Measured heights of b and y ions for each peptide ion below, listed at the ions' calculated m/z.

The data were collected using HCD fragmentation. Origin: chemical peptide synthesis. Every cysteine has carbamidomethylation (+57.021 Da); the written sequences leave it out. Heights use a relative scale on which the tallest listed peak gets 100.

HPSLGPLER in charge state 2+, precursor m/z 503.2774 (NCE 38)
-----
175.119|71 = y1
235.119|100 = b2
322.151|4 = b3
434.748|9 = y8++
514.298|10 = y4
571.320|23 = y5
684.404|30 = y6
771.436|59 = y7
868.489|64 = y8
-----

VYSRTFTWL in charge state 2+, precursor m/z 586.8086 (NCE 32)
-----
132.102|29 = y1
263.139|8 = b2
318.181|21 = y2
350.171|2 = b3
428.222|1 = b7++
506.272|8 = b4
607.320|7 = b5
754.388|21 = b6
823.446|4 = y6
855.436|100 = b7
910.478|72 = y7
1041.515|26 = b8
1073.542|30 = y8
-----

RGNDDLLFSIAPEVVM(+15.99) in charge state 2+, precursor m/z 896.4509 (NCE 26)
-----
166.053|20 = y1
265.122|34 = y2
364.190|8 = y3
443.200|2 = b4
466.235|1 = b8++
493.233|1 = y4
509.751|3 = b9++
558.227|4 = b5
566.293|3 = b10++
590.285|73 = y5
601.812|12 = b11++
650.338|1 = b12++
661.323|33 = y6
671.311|3 = b6
714.859|3 = b13++
764.394|6 = b14++
774.407|2 = y7
784.395|11 = b7
813.928|1 = b15++
861.439|5 = y8
931.463|19 = b8
1008.507|2 = y9
1018.495|8 = b9
1121.591|1 = y10
1131.579|41 = b10
1202.616|100 = b11
1299.669|1 = b12
1428.712|15 = b13
1527.780|19 = b14
1626.849|9 = b15
-----

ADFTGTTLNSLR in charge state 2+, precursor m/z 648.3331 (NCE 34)
-----
175.119|19 = y1
187.071|24 = b2
288.203|6 = y2
334.140|20 = b3
352.208|1 = y6++
375.235|13 = y3
402.732|1 = y7++
431.243|1 = y8++
435.187|10 = b4
481.767|1 = y9++
489.278|28 = y4
492.209|2 = b5
555.301|1 = y10++
593.257|1 = b6
602.362|25 = y5
612.815|1 = y11++
703.410|35 = y6
804.457|27 = y7
861.479|100 = y8
962.527|49 = y9
1109.595|7 = y10
1224.622|1 = y11
-----

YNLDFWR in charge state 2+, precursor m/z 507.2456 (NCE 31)
-----
175.119|25 = y1
278.114|69 = b2
361.198|20 = y2
391.198|2 = b3
508.267|90 = y3
623.294|76 = y4
736.378|100 = y5
850.421|51 = y6
-----

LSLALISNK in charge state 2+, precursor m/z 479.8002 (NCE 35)
-----
147.113|95 = y1
201.123|74 = b2
261.156|100 = y2
314.207|7 = b3
348.188|21 = y3
385.245|17 = b4
461.272|22 = y4
574.356|32 = y5
645.393|35 = y6
758.477|22 = y7
845.509|30 = y8
-----

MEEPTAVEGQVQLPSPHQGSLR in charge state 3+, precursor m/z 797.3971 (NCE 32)
-----
175.119|5 = y1
261.090|27 = b2
349.191|3 = y6++
390.133|9 = b3
397.717|12 = y7++
432.257|5 = y4
489.759|14 = y9++
546.301|5 = y10++
560.315|5 = y5
610.331|2 = y11++
659.271|4 = b6
659.865|2 = y12++
697.374|3 = y6
752.405|7 = y14++
758.339|4 = b7
794.427|18 = y7
816.926|6 = y15++
866.460|5 = y16++
881.459|7 = y8
901.979|3 = y17++
978.512|100 = y9
1001.029|6 = y19++
1065.551|2 = y20++
1072.462|2 = b10
1091.596|18 = y10
1219.654|15 = y11
1318.723|8 = y12
1503.803|5 = y14
1632.845|5 = y15
-----

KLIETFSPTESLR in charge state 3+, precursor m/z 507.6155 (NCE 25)
-----
175.119|2 = y1
242.186|2 = b2
288.203|2 = y2
293.184|1 = b5++
303.166|1 = y5++
351.693|100 = y6++
355.270|4 = b3
366.718|2 = b6++
375.235|12 = y3
395.209|20 = y7++
410.234|14 = b7++
458.761|1 = b8++
468.743|1 = y8++
484.313|5 = b4
504.278|23 = y4
509.284|1 = b9++
585.361|26 = b5
605.325|27 = y5
640.330|1 = y11++
702.378|73 = y6
732.429|41 = b6
789.410|15 = y7
819.461|39 = b7
916.514|1 = b8
936.479|1 = y8
1017.562|1 = b9
1037.526|1 = y9
-----

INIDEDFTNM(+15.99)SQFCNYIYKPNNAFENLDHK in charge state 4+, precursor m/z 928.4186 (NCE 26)
-----
147.113|5 = y1
228.134|100 = b2
284.172|42 = y2
341.218|18 = b3
456.245|19 = b4
585.288|10 = b5
626.326|5 = y5
649.810|25 = y11++
700.315|18 = b6
713.857|28 = y12++
714.002|6 = y17+++
755.368|13 = y6
763.025|6 = y18+++
795.389|26 = y13++
847.383|22 = b7
851.931|30 = y14++
902.437|23 = y7
933.463|29 = y15++
948.431|7 = b8
955.430|9 = y23+++
973.474|7 = y8
990.484|34 = y16++
1004.453|8 = y24+++
1062.474|20 = b9
1070.500|44 = y17++
1144.034|44 = y18++
1208.063|16 = y19++
1251.579|23 = y20++
1298.612|39 = y11
1424.600|11 = b12
-----

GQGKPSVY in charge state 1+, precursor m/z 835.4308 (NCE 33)
-----
186.087|44 = b2
243.109|34 = b3
281.150|16 = y2
368.182|4 = y3
371.204|16 = b4
465.234|100 = y4
468.257|14 = b5
555.289|10 = b6
593.329|14 = y5
650.351|21 = y6
654.357|52 = b7
-----

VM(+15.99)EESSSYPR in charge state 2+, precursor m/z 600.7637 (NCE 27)
-----
175.119|2 = y1
247.111|45 = b2
272.172|19 = y2
348.669|1 = y6++
376.154|13 = b3
435.235|7 = y3
477.712|1 = y8++
505.196|7 = b4
522.267|8 = y4
551.229|39 = y9++
609.299|15 = y5
696.331|36 = y6
766.292|1 = b7
825.374|28 = y7
929.356|1 = b8
954.416|100 = y8
1101.452|6 = y9
-----

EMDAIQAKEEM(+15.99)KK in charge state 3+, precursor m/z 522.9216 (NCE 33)
-----
147.113|13 = y1
261.090|3 = b2
275.208|4 = y2
404.715|4 = y6++
440.234|14 = y7++
504.263|26 = y8++
551.286|5 = y4
560.805|49 = y9++
596.324|40 = y10++
653.837|100 = y11++
680.328|10 = y5
719.357|8 = y12++
808.423|9 = y6
879.460|15 = y7
1007.519|5 = y8
-----

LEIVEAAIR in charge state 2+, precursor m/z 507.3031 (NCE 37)
-----
175.119|26 = y1
243.134|100 = b2
288.203|5 = y2
356.218|7 = b3
359.240|9 = y3
430.277|48 = y4
559.320|69 = y5
658.388|86 = y6
771.472|85 = y7
900.515|19 = y8
-----

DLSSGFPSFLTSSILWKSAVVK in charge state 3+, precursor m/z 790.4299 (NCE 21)
-----
147.113|2 = y1
229.118|46 = b2
316.150|19 = b3
403.182|3 = b4
460.204|5 = b5
503.319|1 = y5
607.272|16 = b6
716.432|1 = y13++
789.966|1 = y14++
833.482|3 = y15++
882.009|100 = y16++
955.543|16 = y17++
984.054|33 = y18++
1027.570|36 = y19++
1071.086|72 = y20++
-----